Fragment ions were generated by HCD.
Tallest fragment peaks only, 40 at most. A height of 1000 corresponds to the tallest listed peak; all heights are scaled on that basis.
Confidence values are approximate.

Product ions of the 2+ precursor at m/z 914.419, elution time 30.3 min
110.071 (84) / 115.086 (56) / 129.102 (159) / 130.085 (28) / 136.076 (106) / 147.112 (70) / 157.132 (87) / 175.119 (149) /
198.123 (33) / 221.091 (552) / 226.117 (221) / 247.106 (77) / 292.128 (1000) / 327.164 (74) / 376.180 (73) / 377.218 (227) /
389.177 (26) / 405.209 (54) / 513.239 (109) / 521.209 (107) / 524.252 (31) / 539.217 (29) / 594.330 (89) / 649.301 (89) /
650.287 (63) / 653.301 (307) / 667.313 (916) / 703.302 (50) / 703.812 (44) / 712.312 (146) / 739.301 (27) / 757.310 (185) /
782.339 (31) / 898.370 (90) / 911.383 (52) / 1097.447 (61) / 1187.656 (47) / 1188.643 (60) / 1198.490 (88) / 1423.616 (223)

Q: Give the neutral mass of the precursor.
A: 1826.823 Da, calculated as (m/z − 1.00728) × 2.

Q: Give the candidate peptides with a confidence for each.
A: YGAIPQTWEDPGHNDK
Probability: 99%

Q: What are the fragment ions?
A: 110.07 Imm-H, 129.10 y1-H2O, 130.09 y1-NH3, 136.08 Imm-Y, 147.11 y1, 198.12 internal PQ-CO, 221.09 b2, 226.12 internal PQ, 292.13 b3, 327.16 internal PQT, 376.18 y3, 377.22 a4, 405.21 b4, 513.24 y4, 521.21 internal PGHND, 649.30 y6-H2O, 650.29 y6-NH3, 667.31 y6, 703.30 y12-H2O++, 712.31 y12++, 757.31 internal PQTWED, 782.34 y7, 911.38 y8, 1097.45 y9, 1423.62 y12

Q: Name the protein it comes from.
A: Inorganic pyrophosphatase (PPA1, Q15181), residues 94 to 109.